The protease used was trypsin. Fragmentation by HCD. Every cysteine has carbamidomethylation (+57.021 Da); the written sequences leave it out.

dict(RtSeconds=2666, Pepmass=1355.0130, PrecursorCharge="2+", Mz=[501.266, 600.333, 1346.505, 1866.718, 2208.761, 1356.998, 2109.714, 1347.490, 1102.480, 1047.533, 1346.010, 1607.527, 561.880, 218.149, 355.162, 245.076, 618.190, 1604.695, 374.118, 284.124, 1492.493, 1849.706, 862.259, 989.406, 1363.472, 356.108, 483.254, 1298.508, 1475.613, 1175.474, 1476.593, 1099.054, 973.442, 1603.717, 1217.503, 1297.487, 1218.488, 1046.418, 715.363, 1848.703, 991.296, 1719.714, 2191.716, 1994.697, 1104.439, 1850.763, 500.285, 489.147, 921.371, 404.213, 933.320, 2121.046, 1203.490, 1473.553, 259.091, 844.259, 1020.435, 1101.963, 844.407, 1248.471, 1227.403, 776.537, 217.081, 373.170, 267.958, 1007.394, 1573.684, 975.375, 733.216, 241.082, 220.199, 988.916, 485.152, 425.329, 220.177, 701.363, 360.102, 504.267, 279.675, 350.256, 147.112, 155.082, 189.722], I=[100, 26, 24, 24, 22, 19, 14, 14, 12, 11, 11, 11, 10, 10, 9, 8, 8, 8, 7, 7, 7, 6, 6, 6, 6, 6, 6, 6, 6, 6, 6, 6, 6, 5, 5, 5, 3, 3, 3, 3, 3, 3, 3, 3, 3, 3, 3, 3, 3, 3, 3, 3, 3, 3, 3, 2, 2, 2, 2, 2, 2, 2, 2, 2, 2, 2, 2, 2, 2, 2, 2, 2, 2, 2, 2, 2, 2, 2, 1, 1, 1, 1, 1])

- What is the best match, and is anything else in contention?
  DEDEEDEEDKEEDEEEDVPGQ[Deamidated]AK
Estimated confidence: very high, 99%
Other contenders: none close

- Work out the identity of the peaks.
  y1 147.112; PG internal 155.082; a2 217.081; y2 218.149; EE-H2O internal 241.082; b2 245.076; EE internal 259.091; PGQ[Deamidated] internal 284.124; PGQ[Deamidated]A internal 355.162; EDE-H2O internal 356.108; b3 360.102; EDK internal 373.170; EDE internal 374.118; y4 404.213; b4 489.147; y5 501.266; y6 600.333; b5 618.190; y7 715.363; b6 733.216; b7-H2O 844.259; y8 844.407; b7 862.259; b15 2+ 933.320; y9 973.442; y17 2+ 988.916; b8 991.296; y18 2+ 1046.418; y10 1102.480; y20 2+ 1175.474; y11 1217.503; y22 2+ 1297.487; precursor-H2O 2+ 1346.010; precursor-NH3 2+ 1346.505; b11 1363.472; y13 1475.613; b12 1492.493; y14 1603.717; b13 1607.527; b16 1994.697; b17 2109.714; b18-NH3 2191.716; b18 2208.761

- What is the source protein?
  Calreticulin (CALR, P27797), residues 392 to 414.

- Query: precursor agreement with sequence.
  The m/z calculates to 1355.0125, so the error is +0.4 ppm.

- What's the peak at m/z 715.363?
  The identity of the m/z 715.363 peak is y7: the last 7 residues (DVPGQAK), charge 1+.

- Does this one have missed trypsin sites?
  Yes, 1: after K10.